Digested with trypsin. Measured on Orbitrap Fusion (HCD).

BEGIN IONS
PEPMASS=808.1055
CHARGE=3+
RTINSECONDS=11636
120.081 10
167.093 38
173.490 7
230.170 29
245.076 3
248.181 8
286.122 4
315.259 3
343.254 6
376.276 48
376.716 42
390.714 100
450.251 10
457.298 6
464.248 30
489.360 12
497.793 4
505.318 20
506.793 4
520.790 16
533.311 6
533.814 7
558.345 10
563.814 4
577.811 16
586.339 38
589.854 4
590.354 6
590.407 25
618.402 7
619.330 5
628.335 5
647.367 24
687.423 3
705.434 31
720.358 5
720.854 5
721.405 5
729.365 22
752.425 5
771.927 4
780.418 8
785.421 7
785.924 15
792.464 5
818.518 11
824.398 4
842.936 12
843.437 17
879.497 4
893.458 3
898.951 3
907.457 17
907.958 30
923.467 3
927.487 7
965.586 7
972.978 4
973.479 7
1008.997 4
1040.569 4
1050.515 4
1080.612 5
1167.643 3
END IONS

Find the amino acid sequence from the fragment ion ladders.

Charge 3+ and m/z 808.1055 put the neutral mass of the precursor at 2421.295 Da.

y ladder as read from the C-terminus, with water plus a proton (19.018) as the base:
y1 376.276: +357.258 = K(+229.16)
y2 489.360: +113.084 = L/I
y3 590.407: +101.047 = T
y4 705.434: +115.027 = D
y5 818.518: +113.084 = L/I
y6 965.586: +147.068 = F
y7 1080.612: +115.026 = D
y8 1167.643: +87.031 = S
The last y ion falls 1254.66 short of MH+, which corresponds to an open gap

The b series is read from the N-terminus and starts from a proton (1.007):
b1 343.254: +342.247 = L/I with the terminal +229.16
b2 457.298: +114.044 = N
b3 586.339: +129.041 = E
b4 780.418: +194.079 = H(+57.02)
b5 927.487: +147.069 = F
b6 1040.569: +113.082 = L/I

Across the two ladders, b 1040.569 to the complement of y 1167.643: 215.10 = perhaps N + T, or Q + S (order unknown)

Combined: [TMT6plex]-LNEH[Carbamidomethyl]FL[215.10 Da]SDFLDTLK[TMT6plex]. These steps give only the mass of each gap. Read L as L or I.

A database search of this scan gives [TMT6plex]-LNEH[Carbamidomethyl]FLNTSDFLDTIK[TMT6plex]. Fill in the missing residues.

- NT: calculated 215.091, observed 215.10
Whole peptide: calculated 2421.295 Da, measured 2421.295.

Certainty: fairly high, 90%
Fragment annotation: b4(2+) at 390.714 | y1 at 376.276 | b3 at 586.339 | y4 at 705.434 | b5(2+) at 464.248 | tag ion at 230.170 | y3 at 590.407 | b10(2+) at 729.365 | b7(2+) at 577.811 | b6(2+) at 520.790 | y2 at 489.360 | y5 at 818.518 | a3 at 558.345 | immonium F at 120.081 | b4 at 780.418 | b5 at 927.487 | y6 at 965.586 | b1 at 343.254 | b2 at 457.298 | a4 at 752.425 | b10-NH3(2+) at 720.854 | b8-H2O(2+) at 619.330 | b10-H2O(2+) at 720.358 | b8(2+) at 628.335 | y7 at 1080.612 | b6 at 1040.569 | y8 at 1167.643 | a1 at 315.259 | y4-H2O at 687.423